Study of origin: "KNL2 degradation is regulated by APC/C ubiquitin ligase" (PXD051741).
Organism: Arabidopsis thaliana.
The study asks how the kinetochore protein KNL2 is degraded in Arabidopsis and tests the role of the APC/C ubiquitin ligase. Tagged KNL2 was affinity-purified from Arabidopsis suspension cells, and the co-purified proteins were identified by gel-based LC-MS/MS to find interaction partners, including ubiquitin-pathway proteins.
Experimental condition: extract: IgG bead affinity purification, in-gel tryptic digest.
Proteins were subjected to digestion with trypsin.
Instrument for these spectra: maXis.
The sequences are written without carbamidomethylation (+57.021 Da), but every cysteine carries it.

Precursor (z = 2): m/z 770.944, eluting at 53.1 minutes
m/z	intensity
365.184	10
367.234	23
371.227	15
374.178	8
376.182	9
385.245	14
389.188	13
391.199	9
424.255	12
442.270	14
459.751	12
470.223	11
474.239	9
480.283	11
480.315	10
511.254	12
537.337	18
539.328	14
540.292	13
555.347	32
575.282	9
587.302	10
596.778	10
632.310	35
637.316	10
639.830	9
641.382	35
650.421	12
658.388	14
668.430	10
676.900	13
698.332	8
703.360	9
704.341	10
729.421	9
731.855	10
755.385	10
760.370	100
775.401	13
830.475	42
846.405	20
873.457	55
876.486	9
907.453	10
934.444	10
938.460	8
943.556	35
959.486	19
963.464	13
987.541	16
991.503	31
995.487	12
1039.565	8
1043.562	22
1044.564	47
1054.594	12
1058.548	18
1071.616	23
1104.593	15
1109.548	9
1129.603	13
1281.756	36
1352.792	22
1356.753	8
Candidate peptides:
#1 AIISLGLIGAGTNNAR - 99%
Explained intensity: 34%; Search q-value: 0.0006; Residues whose order the peaks leave open: A1-I2, I3-S4, N13-R16
Annotation: 367.234 (b4-H2O), 371.227 (internal ISLG), 385.245 (b4), 474.239 (y4), 480.315 (b5-H2O), 537.337 (b6-H2O), 555.347 (b6), 575.282 (y5), 632.310 (y6), 650.421 (b7-H2O), 668.430 (b7), 703.360 (y7), 760.370 (y8), 873.457 (y9), 1043.562 (y11), 1356.753 (y14)